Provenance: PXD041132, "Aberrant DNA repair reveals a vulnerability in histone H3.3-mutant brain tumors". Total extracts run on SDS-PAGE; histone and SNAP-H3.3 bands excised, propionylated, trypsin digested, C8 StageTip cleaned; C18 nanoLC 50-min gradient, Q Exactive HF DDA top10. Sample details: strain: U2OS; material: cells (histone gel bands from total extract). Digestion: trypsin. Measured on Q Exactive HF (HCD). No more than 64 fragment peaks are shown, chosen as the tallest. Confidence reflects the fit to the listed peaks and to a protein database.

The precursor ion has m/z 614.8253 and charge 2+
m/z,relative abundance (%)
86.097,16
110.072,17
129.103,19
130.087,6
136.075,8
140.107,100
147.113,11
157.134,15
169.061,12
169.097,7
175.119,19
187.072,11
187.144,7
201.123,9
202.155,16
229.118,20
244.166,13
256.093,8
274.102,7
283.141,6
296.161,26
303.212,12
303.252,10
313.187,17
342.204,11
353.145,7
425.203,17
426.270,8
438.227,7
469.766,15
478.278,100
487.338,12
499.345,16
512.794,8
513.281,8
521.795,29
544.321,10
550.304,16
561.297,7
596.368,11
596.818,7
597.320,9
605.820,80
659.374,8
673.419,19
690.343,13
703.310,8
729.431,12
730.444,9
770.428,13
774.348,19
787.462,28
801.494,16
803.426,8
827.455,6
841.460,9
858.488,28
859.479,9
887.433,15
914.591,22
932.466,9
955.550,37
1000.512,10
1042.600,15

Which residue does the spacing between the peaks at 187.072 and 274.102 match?
The residue matching the gap of 87.030 is serine (S), residue mass 87.032.

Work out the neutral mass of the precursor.
Multiplying (m/z − 1.00728) by 2 gives a neutral mass of 1227.636 Da.

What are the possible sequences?
EGSPANWK[+56.0262]RK, 90%

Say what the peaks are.
- 129.10: y1-H2O
- 130.09: y1-NH3
- 147.11: y1
- 169.06: b2-H2O
- 169.10: internal-PA
- 187.07: b2
- 256.09: b3-H2O
- 274.10: b3
- 283.14: internal-PAN
- 303.21: y2
- 353.15: b4-H2O
- 469.77: y7-NH3²⁺
- 478.28: y7²⁺
- 487.34: y3
- 512.79: y8-H2O²⁺
- 513.28: y8-NH3²⁺
- 521.80: y8²⁺
- 550.30: y9²⁺
- 605.82: precursor-H2O²⁺
- 673.42: y4
- 770.43: y5-NH3
- 787.46: y5
- 841.46: y6-NH3
- 858.49: y6
- 955.55: y7

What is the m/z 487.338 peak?
The signal at m/z 487.338 is annotated y3: the last 3 residues (KRK), charge 1+.